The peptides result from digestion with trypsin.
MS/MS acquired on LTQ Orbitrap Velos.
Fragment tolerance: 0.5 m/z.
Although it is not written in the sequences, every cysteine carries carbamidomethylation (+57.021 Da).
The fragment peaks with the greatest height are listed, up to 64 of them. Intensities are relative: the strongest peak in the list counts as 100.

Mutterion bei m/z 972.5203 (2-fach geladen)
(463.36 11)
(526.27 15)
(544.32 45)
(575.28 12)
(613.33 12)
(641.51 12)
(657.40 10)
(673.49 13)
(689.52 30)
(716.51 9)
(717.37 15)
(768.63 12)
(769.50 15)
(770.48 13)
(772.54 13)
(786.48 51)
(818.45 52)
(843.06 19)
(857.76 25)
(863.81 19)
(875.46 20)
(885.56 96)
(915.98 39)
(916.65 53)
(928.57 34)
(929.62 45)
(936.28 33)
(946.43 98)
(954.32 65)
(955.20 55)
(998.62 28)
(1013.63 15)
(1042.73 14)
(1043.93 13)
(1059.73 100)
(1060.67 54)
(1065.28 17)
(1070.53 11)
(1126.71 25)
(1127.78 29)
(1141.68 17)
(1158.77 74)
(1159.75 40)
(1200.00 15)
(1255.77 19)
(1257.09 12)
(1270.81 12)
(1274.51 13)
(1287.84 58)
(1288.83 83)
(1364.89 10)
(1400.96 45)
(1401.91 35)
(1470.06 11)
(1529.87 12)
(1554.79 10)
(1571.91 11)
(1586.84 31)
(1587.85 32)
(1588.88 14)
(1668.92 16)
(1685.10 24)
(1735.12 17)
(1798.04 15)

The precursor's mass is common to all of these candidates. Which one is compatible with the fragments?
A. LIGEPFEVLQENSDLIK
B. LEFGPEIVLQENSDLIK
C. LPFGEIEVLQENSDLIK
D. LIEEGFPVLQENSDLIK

C

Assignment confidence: 0.99
Annotation:
526.27	b5-H2O+
544.32	b5+
575.28	y5+
657.40	b6+
689.52	y6+
768.63	b7-H2O+
786.48	b7+
818.45	y7+
885.56	b8+
915.98	y16++
946.43	y8+
998.62	b9+
1059.73	y9+
1060.67	y9+ isotope
1126.71	b10+
1141.68	y10-NH3+
1158.77	y10+
1159.75	y10+ isotope
1255.77	b11+
1270.81	y11-NH3+
1287.84	y11+
1400.96	y12+
1401.91	y12+ isotope
1529.87	y13+
1554.79	b14-NH3+
1571.91	b14+
1586.84	y14+
1587.85	y14+ isotope
1685.10	b15+
1798.04	b16+